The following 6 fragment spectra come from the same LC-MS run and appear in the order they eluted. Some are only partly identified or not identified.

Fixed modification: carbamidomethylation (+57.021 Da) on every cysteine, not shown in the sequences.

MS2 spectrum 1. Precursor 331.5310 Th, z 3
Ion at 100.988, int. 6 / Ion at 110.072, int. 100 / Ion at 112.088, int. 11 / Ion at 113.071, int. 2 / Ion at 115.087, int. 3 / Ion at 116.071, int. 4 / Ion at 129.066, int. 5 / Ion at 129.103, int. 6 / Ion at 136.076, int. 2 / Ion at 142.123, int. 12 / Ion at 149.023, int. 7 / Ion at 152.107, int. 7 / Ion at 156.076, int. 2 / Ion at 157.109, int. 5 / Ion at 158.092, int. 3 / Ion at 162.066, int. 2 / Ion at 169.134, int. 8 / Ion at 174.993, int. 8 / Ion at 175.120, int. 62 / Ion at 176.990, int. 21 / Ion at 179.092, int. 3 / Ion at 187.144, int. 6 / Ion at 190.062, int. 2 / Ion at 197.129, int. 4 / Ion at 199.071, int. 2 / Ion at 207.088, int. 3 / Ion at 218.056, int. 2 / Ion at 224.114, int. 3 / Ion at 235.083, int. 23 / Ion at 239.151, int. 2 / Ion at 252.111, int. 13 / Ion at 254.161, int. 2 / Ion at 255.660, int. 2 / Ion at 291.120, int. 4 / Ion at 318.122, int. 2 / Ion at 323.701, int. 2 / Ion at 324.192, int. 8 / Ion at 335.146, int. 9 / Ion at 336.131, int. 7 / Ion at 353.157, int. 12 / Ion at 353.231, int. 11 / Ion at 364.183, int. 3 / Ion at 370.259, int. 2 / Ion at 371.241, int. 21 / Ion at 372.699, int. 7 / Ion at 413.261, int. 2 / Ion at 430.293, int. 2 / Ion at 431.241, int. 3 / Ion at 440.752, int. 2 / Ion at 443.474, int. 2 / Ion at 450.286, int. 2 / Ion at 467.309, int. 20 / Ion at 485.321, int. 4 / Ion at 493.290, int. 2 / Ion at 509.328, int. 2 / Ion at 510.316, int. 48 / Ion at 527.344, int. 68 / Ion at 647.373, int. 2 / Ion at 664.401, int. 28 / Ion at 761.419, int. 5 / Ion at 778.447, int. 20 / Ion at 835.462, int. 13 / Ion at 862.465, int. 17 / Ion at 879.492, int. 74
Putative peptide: LTRGYARR, 0.60
What each peak is:
Ion at 100.988, int. 6 ? / Ion at 110.072, int. 100 ? / Ion at 112.088, int. 11 immonium R-17 / Ion at 113.071, int. 2 ? / Ion at 115.087, int. 3 ? / Ion at 116.071, int. 4 ? / Ion at 129.066, int. 5 ? / Ion at 129.103, int. 6 ? / Ion at 136.076, int. 2 immonium Y / Ion at 142.123, int. 12 ? / Ion at 149.023, int. 7 ? / Ion at 152.107, int. 7 ? / Ion at 156.076, int. 2 ? / Ion at 157.109, int. 5 y1-18 / Ion at 158.092, int. 3 y1-17 / Ion at 162.066, int. 2 ? / Ion at 169.134, int. 8 ? / Ion at 174.993, int. 8 ? / Ion at 175.120, int. 62 y1 / Ion at 176.990, int. 21 ? / Ion at 179.092, int. 3 ? / Ion at 187.144, int. 6 a2 / Ion at 190.062, int. 2 ? / Ion at 197.129, int. 4 b2-18 / Ion at 199.071, int. 2 ? / Ion at 207.088, int. 3 ? / Ion at 218.056, int. 2 ? / Ion at 224.114, int. 3 ? / Ion at 235.083, int. 23 ? / Ion at 239.151, int. 2 ? / Ion at 252.111, int. 13 ? / Ion at 254.161, int. 2 ? / Ion at 255.660, int. 2 ? / Ion at 291.120, int. 4 ? / Ion at 318.122, int. 2 ? / Ion at 323.701, int. 2 ? / Ion at 324.192, int. 8 ? / Ion at 335.146, int. 9 ? / Ion at 336.131, int. 7 ? / Ion at 353.157, int. 12 ? / Ion at 353.231, int. 11 b3-18 / Ion at 364.183, int. 3 ? / Ion at 370.259, int. 2 ? / Ion at 371.241, int. 21 b3 / Ion at 372.699, int. 7 ? / Ion at 413.261, int. 2 ? / Ion at 430.293, int. 2 ? / Ion at 431.241, int. 3 y7-18^2 / Ion at 440.752, int. 2 ? / Ion at 443.474, int. 2 ? / Ion at 450.286, int. 2 ? / Ion at 467.309, int. 20 ? / Ion at 485.321, int. 4 ? / Ion at 493.290, int. 2 ? / Ion at 509.328, int. 2 ? / Ion at 510.316, int. 48 ? / Ion at 527.344, int. 68 ? / Ion at 647.373, int. 2 ? / Ion at 664.401, int. 28 ? / Ion at 761.419, int. 5 y6-17 / Ion at 778.447, int. 20 y6 / Ion at 835.462, int. 13 ? / Ion at 862.465, int. 17 y7-17 / Ion at 879.492, int. 74 y7

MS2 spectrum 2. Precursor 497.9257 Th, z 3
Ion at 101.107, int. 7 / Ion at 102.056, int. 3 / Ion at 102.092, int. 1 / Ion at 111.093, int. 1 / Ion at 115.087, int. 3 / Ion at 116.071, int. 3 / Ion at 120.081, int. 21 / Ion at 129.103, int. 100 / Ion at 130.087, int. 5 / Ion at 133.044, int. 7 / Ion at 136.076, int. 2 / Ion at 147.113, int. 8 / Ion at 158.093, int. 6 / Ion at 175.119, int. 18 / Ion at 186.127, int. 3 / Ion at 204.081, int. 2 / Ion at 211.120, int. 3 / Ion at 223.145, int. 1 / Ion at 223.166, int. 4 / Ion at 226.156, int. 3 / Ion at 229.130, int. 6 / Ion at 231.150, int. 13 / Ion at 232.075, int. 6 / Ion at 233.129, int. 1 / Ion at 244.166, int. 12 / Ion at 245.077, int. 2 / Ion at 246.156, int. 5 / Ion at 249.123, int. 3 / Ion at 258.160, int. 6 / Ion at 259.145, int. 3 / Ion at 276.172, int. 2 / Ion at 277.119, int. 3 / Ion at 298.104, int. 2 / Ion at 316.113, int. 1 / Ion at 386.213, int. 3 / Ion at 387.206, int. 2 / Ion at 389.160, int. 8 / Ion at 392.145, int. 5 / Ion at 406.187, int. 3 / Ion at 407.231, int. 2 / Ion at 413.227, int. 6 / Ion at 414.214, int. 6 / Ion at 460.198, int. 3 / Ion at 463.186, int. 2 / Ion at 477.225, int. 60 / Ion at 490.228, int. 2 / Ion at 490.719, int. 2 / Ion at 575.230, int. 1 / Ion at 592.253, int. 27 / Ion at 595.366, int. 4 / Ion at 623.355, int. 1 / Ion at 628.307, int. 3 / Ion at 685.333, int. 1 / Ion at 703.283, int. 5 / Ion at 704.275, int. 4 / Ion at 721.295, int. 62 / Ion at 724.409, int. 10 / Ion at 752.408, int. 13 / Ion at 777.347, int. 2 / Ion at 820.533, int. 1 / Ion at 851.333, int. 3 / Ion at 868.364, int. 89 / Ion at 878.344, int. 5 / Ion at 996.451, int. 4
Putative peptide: unassigned
Part of the spectrum fits: KFEDACAR, 2+, precursor 498.73. Ions: y1 at 175.119, y2 at 246.156, b2 at 276.172, y3 at 406.187, y4 at 477.225, y5 at 592.253, y6 at 721.295, y7 at 868.364

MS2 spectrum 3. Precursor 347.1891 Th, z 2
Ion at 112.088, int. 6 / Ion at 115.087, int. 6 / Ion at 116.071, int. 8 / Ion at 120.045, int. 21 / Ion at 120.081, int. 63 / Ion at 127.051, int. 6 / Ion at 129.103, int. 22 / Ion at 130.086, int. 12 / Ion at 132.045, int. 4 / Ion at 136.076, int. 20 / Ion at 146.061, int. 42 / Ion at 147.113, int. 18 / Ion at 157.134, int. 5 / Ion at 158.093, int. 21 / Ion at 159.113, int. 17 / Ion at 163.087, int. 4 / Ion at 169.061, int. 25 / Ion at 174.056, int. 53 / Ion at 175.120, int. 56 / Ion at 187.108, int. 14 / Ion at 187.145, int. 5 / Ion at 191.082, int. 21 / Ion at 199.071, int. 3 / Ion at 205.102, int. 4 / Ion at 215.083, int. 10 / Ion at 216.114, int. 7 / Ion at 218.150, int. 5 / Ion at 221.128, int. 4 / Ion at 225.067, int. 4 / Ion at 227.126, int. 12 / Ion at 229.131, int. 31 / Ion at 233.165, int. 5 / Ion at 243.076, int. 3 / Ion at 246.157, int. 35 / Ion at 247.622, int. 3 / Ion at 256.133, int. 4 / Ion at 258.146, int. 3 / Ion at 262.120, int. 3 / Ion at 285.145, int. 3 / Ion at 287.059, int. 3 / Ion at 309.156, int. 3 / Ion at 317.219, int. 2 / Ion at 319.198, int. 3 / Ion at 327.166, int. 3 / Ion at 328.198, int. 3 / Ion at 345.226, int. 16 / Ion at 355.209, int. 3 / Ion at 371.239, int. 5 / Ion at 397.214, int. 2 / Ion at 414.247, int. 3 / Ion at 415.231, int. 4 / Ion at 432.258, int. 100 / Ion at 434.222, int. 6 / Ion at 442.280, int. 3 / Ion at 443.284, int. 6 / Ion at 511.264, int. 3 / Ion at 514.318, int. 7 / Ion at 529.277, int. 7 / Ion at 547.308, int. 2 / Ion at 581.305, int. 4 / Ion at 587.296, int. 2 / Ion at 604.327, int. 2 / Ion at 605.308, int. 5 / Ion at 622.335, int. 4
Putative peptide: no peptide assigned

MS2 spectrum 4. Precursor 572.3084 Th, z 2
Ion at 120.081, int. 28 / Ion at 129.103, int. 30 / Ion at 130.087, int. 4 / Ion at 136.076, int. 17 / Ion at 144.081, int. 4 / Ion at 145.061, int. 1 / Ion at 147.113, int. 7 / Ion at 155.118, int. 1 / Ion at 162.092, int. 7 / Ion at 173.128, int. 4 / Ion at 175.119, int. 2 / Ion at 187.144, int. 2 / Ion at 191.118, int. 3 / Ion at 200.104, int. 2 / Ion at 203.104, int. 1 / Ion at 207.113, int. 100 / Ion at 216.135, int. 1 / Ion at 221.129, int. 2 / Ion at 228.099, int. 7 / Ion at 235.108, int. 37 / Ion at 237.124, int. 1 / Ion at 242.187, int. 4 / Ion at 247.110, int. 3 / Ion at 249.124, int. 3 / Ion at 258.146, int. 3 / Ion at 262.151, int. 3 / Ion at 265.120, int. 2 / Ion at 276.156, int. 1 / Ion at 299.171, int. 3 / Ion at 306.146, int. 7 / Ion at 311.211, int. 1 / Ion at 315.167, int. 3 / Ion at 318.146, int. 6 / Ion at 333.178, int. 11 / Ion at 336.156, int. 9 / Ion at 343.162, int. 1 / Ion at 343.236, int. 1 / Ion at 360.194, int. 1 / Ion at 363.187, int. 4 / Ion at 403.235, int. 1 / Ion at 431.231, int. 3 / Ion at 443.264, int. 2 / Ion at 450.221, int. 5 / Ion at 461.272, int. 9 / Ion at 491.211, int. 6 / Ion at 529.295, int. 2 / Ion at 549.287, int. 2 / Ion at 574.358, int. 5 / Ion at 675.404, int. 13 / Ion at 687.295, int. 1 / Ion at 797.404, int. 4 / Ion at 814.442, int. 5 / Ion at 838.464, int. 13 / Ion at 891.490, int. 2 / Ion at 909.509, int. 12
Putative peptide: none found

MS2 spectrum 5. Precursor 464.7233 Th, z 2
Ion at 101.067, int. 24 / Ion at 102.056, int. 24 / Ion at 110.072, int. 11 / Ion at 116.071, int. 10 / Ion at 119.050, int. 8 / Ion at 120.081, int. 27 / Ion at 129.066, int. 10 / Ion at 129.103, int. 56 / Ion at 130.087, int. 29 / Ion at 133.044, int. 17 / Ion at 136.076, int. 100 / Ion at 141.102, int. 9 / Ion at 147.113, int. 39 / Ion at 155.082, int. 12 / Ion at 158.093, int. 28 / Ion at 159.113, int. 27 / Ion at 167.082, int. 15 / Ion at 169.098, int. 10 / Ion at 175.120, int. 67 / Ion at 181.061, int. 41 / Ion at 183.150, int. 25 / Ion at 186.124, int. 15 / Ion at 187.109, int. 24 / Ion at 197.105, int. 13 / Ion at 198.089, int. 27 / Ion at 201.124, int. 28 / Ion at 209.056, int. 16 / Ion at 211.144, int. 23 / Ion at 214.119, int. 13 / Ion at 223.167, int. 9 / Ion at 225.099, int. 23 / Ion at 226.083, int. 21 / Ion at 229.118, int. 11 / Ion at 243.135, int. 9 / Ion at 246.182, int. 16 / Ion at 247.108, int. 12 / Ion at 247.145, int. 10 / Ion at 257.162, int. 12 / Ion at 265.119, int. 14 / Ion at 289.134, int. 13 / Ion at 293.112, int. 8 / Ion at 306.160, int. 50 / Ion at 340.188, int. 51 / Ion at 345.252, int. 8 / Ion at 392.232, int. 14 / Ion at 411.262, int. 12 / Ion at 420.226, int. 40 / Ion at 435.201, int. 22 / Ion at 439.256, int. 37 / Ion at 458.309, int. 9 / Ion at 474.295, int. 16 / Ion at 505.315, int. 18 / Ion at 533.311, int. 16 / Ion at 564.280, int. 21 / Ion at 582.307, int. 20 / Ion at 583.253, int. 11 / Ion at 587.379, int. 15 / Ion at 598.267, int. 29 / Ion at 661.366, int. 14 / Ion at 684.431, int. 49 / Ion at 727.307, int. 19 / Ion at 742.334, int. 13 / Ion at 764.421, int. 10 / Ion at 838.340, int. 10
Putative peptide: SVCPYFR, 0.35
What each peak is:
Ion at 101.067, int. 24 ? / Ion at 102.056, int. 24 ? / Ion at 110.072, int. 11 ? / Ion at 116.071, int. 10 ? / Ion at 119.050, int. 8 ? / Ion at 120.081, int. 27 immonium F / Ion at 129.066, int. 10 ? / Ion at 129.103, int. 56 ? / Ion at 130.087, int. 29 ? / Ion at 133.044, int. 17 immonium C(cam) / Ion at 136.076, int. 100 immonium Y / Ion at 141.102, int. 9 ? / Ion at 147.113, int. 39 ? / Ion at 155.082, int. 12 ? / Ion at 158.093, int. 28 y1-17 / Ion at 159.113, int. 27 a2 / Ion at 167.082, int. 15 ? / Ion at 169.098, int. 10 b2-18 / Ion at 175.120, int. 67 y1 / Ion at 181.061, int. 41 ? / Ion at 183.150, int. 25 ? / Ion at 186.124, int. 15 ? / Ion at 187.109, int. 24 b2 / Ion at 197.105, int. 13 ? / Ion at 198.089, int. 27 ? / Ion at 201.124, int. 28 ? / Ion at 209.056, int. 16 ? / Ion at 211.144, int. 23 ? / Ion at 214.119, int. 13 ? / Ion at 223.167, int. 9 ? / Ion at 225.099, int. 23 ? / Ion at 226.083, int. 21 ? / Ion at 229.118, int. 11 ? / Ion at 243.135, int. 9 ? / Ion at 246.182, int. 16 ? / Ion at 247.108, int. 12 ? / Ion at 247.145, int. 10 ? / Ion at 257.162, int. 12 ? / Ion at 265.119, int. 14 ? / Ion at 289.134, int. 13 ? / Ion at 293.112, int. 8 ? / Ion at 306.160, int. 50 ? / Ion at 340.188, int. 51 ? / Ion at 345.252, int. 8 ? / Ion at 392.232, int. 14 ? / Ion at 411.262, int. 12 ? / Ion at 420.226, int. 40 ? / Ion at 435.201, int. 22 ? / Ion at 439.256, int. 37 ? / Ion at 458.309, int. 9 ? / Ion at 474.295, int. 16 ? / Ion at 505.315, int. 18 ? / Ion at 533.311, int. 16 ? / Ion at 564.280, int. 21 ? / Ion at 582.307, int. 20 y4 / Ion at 583.253, int. 11 ? / Ion at 587.379, int. 15 ? / Ion at 598.267, int. 29 ? / Ion at 661.366, int. 14 ? / Ion at 684.431, int. 49 ? / Ion at 727.307, int. 19 ? / Ion at 742.334, int. 13 y5 / Ion at 764.421, int. 10 ? / Ion at 838.340, int. 10 ?
Another precursor seems to contribute: KGAYLQEYEMR, 3+, precursor 463.23. Ions: b2 at 186.124, b3 at 257.162, y2 at 306.160, b4 at 420.226, y3 at 435.201, b5 at 533.311, y4 at 598.267, b6 at 661.366, y5 at 727.307

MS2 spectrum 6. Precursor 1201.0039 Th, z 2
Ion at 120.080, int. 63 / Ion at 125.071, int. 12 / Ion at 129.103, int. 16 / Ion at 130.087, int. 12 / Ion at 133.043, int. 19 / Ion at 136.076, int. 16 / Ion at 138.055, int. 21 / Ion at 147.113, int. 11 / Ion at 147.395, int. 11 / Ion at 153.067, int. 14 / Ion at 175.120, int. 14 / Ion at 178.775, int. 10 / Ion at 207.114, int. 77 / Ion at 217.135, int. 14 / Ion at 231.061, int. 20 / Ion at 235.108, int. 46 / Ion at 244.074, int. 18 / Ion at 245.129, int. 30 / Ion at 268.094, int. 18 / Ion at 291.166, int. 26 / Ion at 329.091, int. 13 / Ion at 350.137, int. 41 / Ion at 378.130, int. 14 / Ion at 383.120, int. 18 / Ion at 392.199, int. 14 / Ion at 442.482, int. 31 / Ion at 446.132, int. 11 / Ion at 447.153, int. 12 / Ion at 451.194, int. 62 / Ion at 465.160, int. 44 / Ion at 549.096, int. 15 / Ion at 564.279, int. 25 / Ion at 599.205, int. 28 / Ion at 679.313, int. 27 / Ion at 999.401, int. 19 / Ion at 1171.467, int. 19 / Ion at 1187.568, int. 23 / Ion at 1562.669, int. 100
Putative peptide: SFDDCTIPFFCNAFDLCSGK, 0.99
Modifications: only the fixed ones
Theoretical neutral mass: 2399.9861 Da
What each peak is:
Ion at 120.080, int. 63 immonium F / Ion at 125.071, int. 12 ? / Ion at 129.103, int. 16 y1-18 / Ion at 130.087, int. 12 y1-17 / Ion at 133.043, int. 19 immonium C(cam) / Ion at 136.076, int. 16 ? / Ion at 138.055, int. 21 ? / Ion at 147.113, int. 11 y1 / Ion at 147.395, int. 11 ? / Ion at 153.067, int. 14 ? / Ion at 175.120, int. 14 ? / Ion at 178.775, int. 10 ? / Ion at 207.114, int. 77 a2 / Ion at 217.135, int. 14 int(PF-28) / Ion at 231.061, int. 20 int(DD) / Ion at 235.108, int. 46 b2 / Ion at 244.074, int. 18 ? / Ion at 245.129, int. 30 int(PF) / Ion at 268.094, int. 18 ? / Ion at 291.166, int. 26 y3 / Ion at 329.091, int. 13 ? / Ion at 350.137, int. 41 b3 / Ion at 378.130, int. 14 int(FDD) / Ion at 383.120, int. 18 ? / Ion at 392.199, int. 14 int(PFF) / Ion at 442.482, int. 31 ? / Ion at 446.132, int. 11 ? / Ion at 447.153, int. 12 b4-18 / Ion at 451.194, int. 62 y4 / Ion at 465.160, int. 44 b4 / Ion at 549.096, int. 15 ? / Ion at 564.279, int. 25 y5 / Ion at 599.205, int. 28 ? / Ion at 679.313, int. 27 y6 / Ion at 999.401, int. 19 ? / Ion at 1171.467, int. 19 y10 / Ion at 1187.568, int. 23 ? / Ion at 1562.669, int. 100 y13

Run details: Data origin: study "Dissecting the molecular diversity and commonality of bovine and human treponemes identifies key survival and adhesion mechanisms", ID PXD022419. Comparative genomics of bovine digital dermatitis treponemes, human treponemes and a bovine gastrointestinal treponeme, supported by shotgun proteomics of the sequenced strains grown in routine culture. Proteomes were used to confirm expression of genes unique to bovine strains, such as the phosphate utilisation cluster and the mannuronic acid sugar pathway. Conditions of this sample: organism: Treponema sp. T19; material: cell pellet. The protease here was trypsin. The instrument was Q Exactive.